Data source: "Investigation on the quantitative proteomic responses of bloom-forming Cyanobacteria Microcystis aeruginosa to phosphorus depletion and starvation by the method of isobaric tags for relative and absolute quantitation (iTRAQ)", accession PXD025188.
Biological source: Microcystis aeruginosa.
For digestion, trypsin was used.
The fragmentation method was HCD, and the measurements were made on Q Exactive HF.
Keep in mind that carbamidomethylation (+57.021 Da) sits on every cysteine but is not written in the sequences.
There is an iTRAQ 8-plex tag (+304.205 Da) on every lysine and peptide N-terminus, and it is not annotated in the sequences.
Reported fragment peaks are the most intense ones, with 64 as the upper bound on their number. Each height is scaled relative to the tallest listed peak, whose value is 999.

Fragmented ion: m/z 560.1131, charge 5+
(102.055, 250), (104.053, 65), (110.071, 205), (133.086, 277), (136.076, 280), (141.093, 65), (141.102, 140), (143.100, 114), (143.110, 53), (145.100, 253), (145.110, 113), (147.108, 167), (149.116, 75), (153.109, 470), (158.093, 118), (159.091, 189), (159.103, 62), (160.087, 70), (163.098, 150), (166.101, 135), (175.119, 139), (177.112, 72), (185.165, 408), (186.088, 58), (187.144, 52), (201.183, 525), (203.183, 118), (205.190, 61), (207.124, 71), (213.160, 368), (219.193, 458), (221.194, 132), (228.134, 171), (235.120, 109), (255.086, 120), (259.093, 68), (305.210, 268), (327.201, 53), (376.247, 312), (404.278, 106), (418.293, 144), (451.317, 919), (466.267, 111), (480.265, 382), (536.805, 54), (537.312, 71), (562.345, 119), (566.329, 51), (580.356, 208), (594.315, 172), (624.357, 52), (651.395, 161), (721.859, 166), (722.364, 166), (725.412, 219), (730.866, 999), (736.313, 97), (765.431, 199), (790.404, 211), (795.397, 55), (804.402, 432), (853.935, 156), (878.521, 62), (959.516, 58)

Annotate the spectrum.
y1 +K = 451.317, y2 +E = 580.356, y3 +A = 651.395, y4 +N = 765.431, y5 +I = 878.521, b1 +A = 376.247, b3 +TF = 624.357, b4 +T = 725.412, b6 +PH = 959.516, b6++ = 480.265, b7++ +L = 536.805, b8++ +D = 594.315, b11++ +TGD = 730.866, b12++ +F = 804.402, b13++ +V = 853.935, y2-H2O = 562.345, b11-H2O++ = 721.859, b12-H2O++ = 795.397, NA-CO internal = 158.093, VI-CO internal = 185.165, NA internal = 186.088, PH-CO internal = 207.124, VI internal = 213.160, IN internal = 228.134, PH internal = 235.120, VIN internal = 327.201, Imm-E = 102.055, Imm-H = 110.071, tag ion = 305.210, b7++ isotope = 537.312, b11-H2O++ isotope = 722.364

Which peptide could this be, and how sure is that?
{"ATFTPHLDTGDFVIVINAEK": "99%"}

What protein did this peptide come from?
Large ribosomal subunit protein uL13 (rplM, B0JY35), residues 43 to 62.

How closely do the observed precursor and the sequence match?
The expected m/z is 560.1137, making the error -1.0 ppm.

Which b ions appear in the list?
b1, b3, b4, b6, b7, b8, b11, b12 and b13.

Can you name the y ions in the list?
y1, y2, y3, y4 and y5.